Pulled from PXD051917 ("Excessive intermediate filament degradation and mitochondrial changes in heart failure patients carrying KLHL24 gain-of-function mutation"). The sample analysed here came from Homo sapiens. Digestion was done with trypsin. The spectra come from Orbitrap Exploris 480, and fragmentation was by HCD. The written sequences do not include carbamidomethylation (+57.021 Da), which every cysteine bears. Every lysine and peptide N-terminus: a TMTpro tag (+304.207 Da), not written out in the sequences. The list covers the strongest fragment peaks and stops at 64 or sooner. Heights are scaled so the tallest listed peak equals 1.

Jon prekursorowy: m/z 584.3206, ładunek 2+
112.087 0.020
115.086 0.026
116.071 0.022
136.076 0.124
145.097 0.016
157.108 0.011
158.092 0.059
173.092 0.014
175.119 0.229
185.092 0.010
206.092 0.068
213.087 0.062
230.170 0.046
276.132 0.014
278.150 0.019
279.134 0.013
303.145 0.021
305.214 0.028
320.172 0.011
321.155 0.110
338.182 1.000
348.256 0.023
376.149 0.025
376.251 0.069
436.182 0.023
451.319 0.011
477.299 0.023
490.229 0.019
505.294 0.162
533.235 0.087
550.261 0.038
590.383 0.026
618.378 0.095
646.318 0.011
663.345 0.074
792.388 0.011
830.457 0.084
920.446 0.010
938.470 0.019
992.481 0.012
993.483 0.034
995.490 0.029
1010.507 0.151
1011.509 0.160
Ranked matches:
1. AELPDYR | very strong, 99%
Elemental formula: C46[13C]7H83N11[15N]2O16
Share of listed intensity explained: 77%
Backbone bonds with an ion: 5 of 6
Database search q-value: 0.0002
Protein match: Myozenin-2 (MYOZ2, Q9NPC6)
Species: Homo sapiens
Precursor neutral mass: 1166.627 Da
Residues whose order the peaks leave open: P4-D5
Assigned peaks:
mz,ion
175.119,y1
338.182,y2
550.261,y4
663.345,y5
792.388,y6
376.251,b1
505.294,b2
618.378,b3
830.457,b5
157.108,y1-H2O
158.092,y1-NH3
320.172,y2-H2O
321.155,y2-NH3
436.182,y3-NH3
533.235,y4-NH3
646.318,y5-NH3
348.256,a1
477.299,a2
590.383,a3
185.092,internal-PD-CO
213.087,internal-PD
376.149,internal-PDY
112.087,R-NH3 immonium
136.076,Y immonium
305.214,tag ion